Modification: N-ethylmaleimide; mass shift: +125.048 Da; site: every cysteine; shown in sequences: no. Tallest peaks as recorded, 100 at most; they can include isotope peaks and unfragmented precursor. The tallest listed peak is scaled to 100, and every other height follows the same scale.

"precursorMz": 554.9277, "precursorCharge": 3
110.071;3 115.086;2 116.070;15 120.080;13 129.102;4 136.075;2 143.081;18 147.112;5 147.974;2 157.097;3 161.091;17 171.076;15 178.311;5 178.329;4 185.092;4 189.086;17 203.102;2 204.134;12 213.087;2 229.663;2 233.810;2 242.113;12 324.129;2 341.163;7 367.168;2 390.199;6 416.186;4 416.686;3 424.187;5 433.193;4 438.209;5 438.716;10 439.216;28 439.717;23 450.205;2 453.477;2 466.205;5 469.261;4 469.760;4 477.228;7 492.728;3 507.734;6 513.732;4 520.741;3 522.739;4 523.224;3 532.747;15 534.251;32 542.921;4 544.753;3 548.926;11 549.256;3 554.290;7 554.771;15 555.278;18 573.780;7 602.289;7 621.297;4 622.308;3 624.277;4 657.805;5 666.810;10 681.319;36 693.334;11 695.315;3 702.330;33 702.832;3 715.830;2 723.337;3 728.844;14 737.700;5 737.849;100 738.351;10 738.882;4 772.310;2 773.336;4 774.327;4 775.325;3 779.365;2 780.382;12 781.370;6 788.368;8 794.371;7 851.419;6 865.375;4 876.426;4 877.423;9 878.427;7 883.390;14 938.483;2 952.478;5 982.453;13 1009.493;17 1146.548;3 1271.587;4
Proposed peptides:
- STAAEGHGTAVFGSGEGK	99%
Molecular formula: C69H107N21O27; Theoretical neutral mass: 1661.7645 Da; Error: -2.0 ppm; Matched intensity: 61%; Bond coverage: 16 of 17; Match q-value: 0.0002; Observed mass: 1661.761 Da; Order not fixed by the main ion series: G15-E16
Peak assignments: immonium H 110.071, int. AA-CO 115.086, immonium F 120.080, y1-H2O 129.102, int. AA 143.081, y1 147.112, a2 161.091, b2-H2O 171.076, b2 189.086, y2 204.134, b3-H2O 242.113, int. EGH 324.129, y7(2+) 341.163, y4 390.199, b10-H2O(2+) 433.193, y5 477.228, y6 534.251, p-H2O(3+) 548.926, p-H2O(3+) isotope 549.256, y12(2+) 573.780, y13(2+) 602.289, y14-H2O(2+) 657.805, y14(2+) 666.810, y7 681.319, y15(2+) 702.330, y15(2+) isotope 702.832, y16-H2O(2+) 728.844, y16(2+) 737.849, y16(2+) isotope 738.351, y17-H2O(2+) 779.365, y8 780.382, y17(2+) 788.368, y9 851.419, b10-H2O 865.375, b10 883.390, y10 952.478, b11 982.453, y11 1009.493, y12 1146.548

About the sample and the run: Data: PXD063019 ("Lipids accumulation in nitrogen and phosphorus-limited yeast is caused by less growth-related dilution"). Species listed for the study: Yarrowia lipolytica and Rhodotorula toruloides. The sample: strain: IFO0880; material: cells; method: label-free data-dependent acquisition, Orbitrap Fusion Lumos. The digestion used trypsin. Note that fragmentation was by HCD.